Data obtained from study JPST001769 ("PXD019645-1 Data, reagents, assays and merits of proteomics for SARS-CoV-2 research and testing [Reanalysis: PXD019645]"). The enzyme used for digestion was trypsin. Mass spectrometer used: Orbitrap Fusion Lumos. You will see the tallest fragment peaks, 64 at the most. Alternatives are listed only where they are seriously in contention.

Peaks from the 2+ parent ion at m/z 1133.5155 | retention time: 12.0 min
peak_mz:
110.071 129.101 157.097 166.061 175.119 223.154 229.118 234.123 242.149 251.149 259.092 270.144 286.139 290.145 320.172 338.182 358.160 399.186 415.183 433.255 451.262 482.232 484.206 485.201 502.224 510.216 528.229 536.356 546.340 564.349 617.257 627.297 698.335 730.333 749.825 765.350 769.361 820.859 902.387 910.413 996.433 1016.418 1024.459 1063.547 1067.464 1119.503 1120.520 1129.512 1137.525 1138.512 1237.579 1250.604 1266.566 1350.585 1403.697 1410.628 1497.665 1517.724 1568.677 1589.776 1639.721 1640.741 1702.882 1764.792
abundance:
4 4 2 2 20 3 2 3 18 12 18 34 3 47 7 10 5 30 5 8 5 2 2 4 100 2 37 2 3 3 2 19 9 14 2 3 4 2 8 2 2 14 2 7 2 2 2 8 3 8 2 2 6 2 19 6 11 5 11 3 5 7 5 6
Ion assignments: [(175.119, "y1"), (290.145, "y2"), (502.224, "y4"), (617.257, "y5"), (730.333, "y6"), (902.387, "y8"), (1016.418, "y9"), (1129.512, "y10"), (1266.566, "y11"), (1410.628, "y13"), (1497.665, "y14"), (1568.677, "y15"), (1639.721, "y16"), (270.144, "b3"), (399.186, "b4"), (528.229, "b5"), (627.297, "b6"), (698.335, "b7"), (769.361, "b8"), (1137.525, "b12"), (1250.604, "b13"), (1764.792, "b18"), (484.206, "y4-H2O"), (485.201, "y4-NH3"), (510.216, "b5-H2O"), (1119.503, "b12-H2O"), (242.149, "a3"), (129.101, "int. GV-CO"), (157.097, "int. GV"), (229.118, "int. VE"), (259.092, "int. EE"), (286.139, "int. GVE"), (358.160, "int. VEE"), (415.183, "int. GVEE"), (110.071, "imm. H")]
Call: [Acetyl]-AGVEEVAASGSHLNGDLDPDDR
Probability correct: 99%
Modifications: acetylation on the N-terminus | Molecular formula: C92H144N28O39 | Theoretical neutral mass: 2265.0145 Da | Precursor mass error: +0.8 ppm | Explained intensity: 78% | Bonds covered: 16 of 21 | Observed mass: 2265.016 Da | Residues whose order the peaks leave open: A1-V3, G10-S11, G15-D16, P19-D20
Probably co-isolated: LHSIILANPQDNENFIATVR, charge 2, m/z 1133.10; its peaks: b2 251.149, b3 338.182, b4 451.262, b5 564.349, y9 1063.547, y12 1403.697, y13 1517.724